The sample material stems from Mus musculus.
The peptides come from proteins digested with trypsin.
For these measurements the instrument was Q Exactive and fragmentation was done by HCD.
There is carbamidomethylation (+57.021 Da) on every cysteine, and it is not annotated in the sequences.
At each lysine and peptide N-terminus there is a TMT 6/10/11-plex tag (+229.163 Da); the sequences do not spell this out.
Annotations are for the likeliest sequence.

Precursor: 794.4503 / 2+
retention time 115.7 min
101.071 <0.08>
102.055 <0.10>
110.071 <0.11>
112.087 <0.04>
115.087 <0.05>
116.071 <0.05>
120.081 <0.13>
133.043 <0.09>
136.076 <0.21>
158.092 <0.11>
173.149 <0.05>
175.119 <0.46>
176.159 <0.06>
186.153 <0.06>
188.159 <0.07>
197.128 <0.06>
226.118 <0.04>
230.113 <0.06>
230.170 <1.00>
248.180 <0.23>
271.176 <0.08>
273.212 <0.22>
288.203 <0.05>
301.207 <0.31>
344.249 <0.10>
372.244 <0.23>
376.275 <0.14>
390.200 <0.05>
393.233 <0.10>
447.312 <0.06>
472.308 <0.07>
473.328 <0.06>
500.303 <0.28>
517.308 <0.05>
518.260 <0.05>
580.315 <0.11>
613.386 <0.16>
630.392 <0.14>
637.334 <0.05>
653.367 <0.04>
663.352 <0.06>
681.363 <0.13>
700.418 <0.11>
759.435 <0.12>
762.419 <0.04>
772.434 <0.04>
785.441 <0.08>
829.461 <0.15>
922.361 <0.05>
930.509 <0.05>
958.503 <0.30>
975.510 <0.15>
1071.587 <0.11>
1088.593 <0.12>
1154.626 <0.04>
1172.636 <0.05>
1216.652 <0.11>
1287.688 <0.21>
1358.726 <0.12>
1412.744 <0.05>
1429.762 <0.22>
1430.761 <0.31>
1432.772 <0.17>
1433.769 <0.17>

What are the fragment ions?
y1 +R 175.119
y2 +L 288.203
y4 +TQ 517.308
y5 +L 630.392
y6 +E 759.435
y8 +SE 975.510
y9 +L 1088.593
y10 +Q 1216.652
y11 +A 1287.688
b1 +A 301.207
b2 +A 372.244
b3 +Q 500.303
b4 +L 613.386
b5 +S 700.418
b6 +E 829.461
b7 +E 958.503
b8 +L 1071.587
b9 +T 1172.636
y1-NH3 158.092
y2-NH3 271.176
b9-H2O 1154.626
a1 273.212
a2 344.249
a3 472.308
a7 930.509
parent-H2O++ 785.441
int(TQ) 230.113
Q immonium 101.071
E immonium 102.055
R-NH3 immonium 112.087
tag ion 230.170

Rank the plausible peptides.
* AAQLSEELTQLR (prob. 99%)

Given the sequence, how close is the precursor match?
Compared with the calculated m/z (794.4488), the error amounts to +1.9 ppm.

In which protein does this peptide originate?
Syncoilin (Sync, Q9EPM5), residues 270 to 281.